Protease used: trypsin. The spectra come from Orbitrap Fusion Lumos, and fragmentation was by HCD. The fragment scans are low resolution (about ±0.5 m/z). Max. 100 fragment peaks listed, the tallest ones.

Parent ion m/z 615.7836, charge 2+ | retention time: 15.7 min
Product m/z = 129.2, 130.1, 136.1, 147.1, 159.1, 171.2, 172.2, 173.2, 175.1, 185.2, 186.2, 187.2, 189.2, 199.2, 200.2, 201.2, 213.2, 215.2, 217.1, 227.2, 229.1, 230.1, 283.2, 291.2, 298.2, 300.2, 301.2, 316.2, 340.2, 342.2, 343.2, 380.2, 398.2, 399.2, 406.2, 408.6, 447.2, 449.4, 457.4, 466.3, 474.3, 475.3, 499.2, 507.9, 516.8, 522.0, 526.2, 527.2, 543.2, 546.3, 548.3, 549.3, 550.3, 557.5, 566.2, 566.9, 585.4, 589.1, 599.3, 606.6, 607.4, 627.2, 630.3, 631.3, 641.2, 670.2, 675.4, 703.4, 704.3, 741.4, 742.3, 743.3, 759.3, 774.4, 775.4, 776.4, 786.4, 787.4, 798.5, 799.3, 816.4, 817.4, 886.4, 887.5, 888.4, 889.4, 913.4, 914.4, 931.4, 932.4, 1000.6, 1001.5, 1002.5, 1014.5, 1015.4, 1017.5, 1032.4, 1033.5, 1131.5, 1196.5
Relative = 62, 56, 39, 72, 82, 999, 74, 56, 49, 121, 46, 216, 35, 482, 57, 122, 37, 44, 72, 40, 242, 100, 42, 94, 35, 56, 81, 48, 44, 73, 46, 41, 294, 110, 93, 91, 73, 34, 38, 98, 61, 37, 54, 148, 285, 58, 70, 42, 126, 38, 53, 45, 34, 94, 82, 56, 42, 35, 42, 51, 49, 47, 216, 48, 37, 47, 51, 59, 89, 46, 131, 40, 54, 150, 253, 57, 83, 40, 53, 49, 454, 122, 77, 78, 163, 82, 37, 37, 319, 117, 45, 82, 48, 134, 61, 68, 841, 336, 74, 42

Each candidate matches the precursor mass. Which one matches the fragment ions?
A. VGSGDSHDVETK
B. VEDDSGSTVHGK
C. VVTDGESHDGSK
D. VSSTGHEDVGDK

C = VVTDGESHDGSK. The matched b and y ions number 5 for A, 8 for B, 18 for C and 5 for D.

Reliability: 99%
Fragment annotation:
147.1	y1
291.2	y3
406.2	y4
543.2	y5
630.3	y6
759.3	y7
380.2	y7 2+
816.4	y8
408.6	y8 2+
931.4	y9
466.3	y9 2+
1032.4	y10
516.8	y10 2+
1131.5	y11
566.2	y11 2+
199.2	b2
300.2	b3
129.2	y1-H2O
217.1	y2-NH3
526.2	y5-NH3
741.4	y7-H2O
742.3	y7-NH3
913.4	y9-H2O
914.4	y9-NH3
1014.5	y10-H2O
507.9	y10-H2O 2+
398.2	b4-NH3
670.2	b7-H2O
171.2	a2
399.2	b4-NH3 M+1
631.3	y6 M+1
743.3	y7-NH3 M+1
817.4	y8 M+1
932.4	y9 M+1
1033.5	y10 M+1